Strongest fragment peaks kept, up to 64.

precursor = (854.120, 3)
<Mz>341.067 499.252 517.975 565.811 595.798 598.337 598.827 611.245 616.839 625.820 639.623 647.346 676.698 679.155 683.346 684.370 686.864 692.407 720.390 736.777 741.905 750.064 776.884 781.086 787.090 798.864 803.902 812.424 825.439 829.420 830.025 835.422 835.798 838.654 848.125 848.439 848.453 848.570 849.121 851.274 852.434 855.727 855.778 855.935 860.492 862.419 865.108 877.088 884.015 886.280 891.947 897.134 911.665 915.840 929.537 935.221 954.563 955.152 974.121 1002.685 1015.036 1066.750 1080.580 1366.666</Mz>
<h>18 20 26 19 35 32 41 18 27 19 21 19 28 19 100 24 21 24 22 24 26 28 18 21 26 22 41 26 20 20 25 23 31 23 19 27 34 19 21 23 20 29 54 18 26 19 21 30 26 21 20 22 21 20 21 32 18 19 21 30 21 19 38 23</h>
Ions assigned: 954.563 (y8); 598.337 (y11^2 +PGS); 860.492 (y16^2); 625.820 (b12^2); 683.346 (b13^2 +D); 803.902 (b16^2 +PGS); 852.434 (b17^2 +P); 647.346 (y12-NH3^2); 616.839 (b12-H2O^2); 848.125 (prec-H2O^3); 848.439 (prec-NH3^3); 848.453 (prec-H2O^3 M+1)
Ranking: {"SNLSNTSHAPKLDPGSPELQQVLK": "60%"}

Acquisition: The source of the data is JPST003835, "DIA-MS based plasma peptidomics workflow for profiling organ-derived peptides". The sample under study is from Mus musculus. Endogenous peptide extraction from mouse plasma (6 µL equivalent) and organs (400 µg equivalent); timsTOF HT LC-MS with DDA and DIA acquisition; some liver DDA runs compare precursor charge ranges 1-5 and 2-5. Sample details: material: liver; extract: endogenous peptide extract. Digestion: none; peptides measured without protease treatment. Tandem mass spectra were obtained on timsTOF HT.